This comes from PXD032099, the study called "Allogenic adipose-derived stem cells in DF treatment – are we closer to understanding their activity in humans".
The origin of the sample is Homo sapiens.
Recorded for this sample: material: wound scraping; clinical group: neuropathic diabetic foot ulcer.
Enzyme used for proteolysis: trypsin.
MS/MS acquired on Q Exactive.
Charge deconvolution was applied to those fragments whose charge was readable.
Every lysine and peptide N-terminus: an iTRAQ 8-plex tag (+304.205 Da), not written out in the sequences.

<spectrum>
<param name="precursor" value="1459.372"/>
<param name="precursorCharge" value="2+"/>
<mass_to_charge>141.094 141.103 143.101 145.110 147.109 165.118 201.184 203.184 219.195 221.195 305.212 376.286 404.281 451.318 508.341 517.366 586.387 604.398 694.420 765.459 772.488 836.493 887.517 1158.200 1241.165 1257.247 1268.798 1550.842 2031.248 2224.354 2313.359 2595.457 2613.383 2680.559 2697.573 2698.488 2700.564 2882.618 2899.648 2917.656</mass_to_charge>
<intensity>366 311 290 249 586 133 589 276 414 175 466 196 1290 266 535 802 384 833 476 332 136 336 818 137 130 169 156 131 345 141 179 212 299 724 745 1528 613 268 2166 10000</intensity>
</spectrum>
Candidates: unidentified
Neutral mass: 2916.729 Da